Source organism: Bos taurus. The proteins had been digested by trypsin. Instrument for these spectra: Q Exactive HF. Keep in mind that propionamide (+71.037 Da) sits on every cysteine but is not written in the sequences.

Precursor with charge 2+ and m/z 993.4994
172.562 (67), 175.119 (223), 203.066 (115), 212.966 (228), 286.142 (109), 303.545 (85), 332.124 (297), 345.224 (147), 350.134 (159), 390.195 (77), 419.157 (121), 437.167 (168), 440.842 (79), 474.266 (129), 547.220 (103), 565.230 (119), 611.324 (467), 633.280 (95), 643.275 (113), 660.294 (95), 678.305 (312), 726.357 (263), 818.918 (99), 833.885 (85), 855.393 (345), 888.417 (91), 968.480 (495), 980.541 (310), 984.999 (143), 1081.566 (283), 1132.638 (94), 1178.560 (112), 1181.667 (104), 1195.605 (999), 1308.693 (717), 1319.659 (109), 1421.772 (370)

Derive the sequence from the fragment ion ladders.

The precursor at m/z 993.4994, charge 2+, has a neutral mass of 1984.984 Da.

With water plus a proton (19.018) as the starting point, the y ladder from the C-terminus reads:
y1 175.119: +156.101 = R
y3 345.224: +170.105 = a gap consistent with A + V, or G + L/I
y4 474.266: +129.042 = E
y5 611.324: +137.058 = H
y6 726.357: +115.033 = D
y7 855.393: +129.036 = E
y8 968.480: +113.087 = L/I
y9 1081.566: +113.086 = L/I
y10 1195.605: +114.039 = N
y11 1308.693: +113.088 = L/I
y12 1421.772: +113.079 = L/I
The gap from the last y ion to the whole peptide (MH+) is 564.22, which corresponds to a stretch of undetermined residues

For the b series, read from the N-terminus and start from a proton (1.007):
b2 203.066: +202.059 = a gap consistent with A + M, or D + S
b3 350.134: +147.068 = F
b4 437.167: +87.033 = S
b5 565.230: +128.063 = Q
b6 678.305: +113.075 = L/I

That gives {202.059}FSQLLNLLEDHE{170.105}R; these steps do not settle the rest. I and L are not distinguished.

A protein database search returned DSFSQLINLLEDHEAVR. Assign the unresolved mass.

202.059: DS, 202.059 by calculation
170.105: AV, 170.106 by calculation
Total: 1984.985 Da calculated, 1984.984 Da from the precursor.

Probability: 99%
Peak annotations: 175.119 is y1, 345.224 is y3, 474.266 is y4, 611.324 is y5, 726.357 is y6, 855.393 is y7, 968.480 is y8, 1081.566 is y9, 1195.605 is y10, 1308.693 is y11, 1421.772 is y12, 203.066 is b2, 350.134 is b3, 437.167 is b4, 565.230 is b5, 678.305 is b6, 332.124 is b3-18, 419.157 is b4-18, 547.220 is b5-18, 660.294 is b6-18, 888.417 is b8-17